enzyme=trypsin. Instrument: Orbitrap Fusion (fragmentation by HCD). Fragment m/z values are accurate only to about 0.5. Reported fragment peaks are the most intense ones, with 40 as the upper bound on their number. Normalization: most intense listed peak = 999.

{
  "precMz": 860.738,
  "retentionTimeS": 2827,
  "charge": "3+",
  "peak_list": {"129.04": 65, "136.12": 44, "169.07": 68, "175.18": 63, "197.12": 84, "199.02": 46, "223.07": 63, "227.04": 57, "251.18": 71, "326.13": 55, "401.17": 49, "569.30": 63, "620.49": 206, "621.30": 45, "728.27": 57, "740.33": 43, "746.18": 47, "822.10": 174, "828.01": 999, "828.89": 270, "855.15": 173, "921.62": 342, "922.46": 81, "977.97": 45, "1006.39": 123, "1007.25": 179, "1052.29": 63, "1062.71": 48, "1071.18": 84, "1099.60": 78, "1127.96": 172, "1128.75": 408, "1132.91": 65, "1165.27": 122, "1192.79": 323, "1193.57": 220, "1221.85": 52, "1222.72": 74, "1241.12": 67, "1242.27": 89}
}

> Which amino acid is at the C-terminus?
Arginine [R].

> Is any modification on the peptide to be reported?
No, none.

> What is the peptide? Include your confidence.
VPEGGEGISATEVDSRWQEYQSR (0.99)

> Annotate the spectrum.
136.12 Imm-Y; 169.07 a2+; 175.18 y1+; 197.12 b2+; 326.13 b3+; 569.30 b6+; 620.49 y9++; 822.10 y22-H2O+++ or y22-NH3+++; 828.01 y22+++; 855.15 prec-H2O+++; 921.62 y15++; 977.97 y16++; 1006.39 y17++; 1071.18 y18++; 1099.60 y19++; 1127.96 y20++; 1192.79 y21++; 1241.12 y22++

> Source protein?
Microtubule-actin cross-linking factor 1, isoforms 1/2/3/4 (Macf1, Q9QXZ0), residues 300 to 322.

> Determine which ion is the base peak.
m/z 828.01 is assigned as y22+++, that is, the last 22 residues (PEGGEGISATEVDSRWQEYQSR), charge 3+.

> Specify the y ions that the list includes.
y1, y9, y15, y16, y17, y18, y19, y20, y21 and y22.

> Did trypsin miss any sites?
Yes, 1: after R16.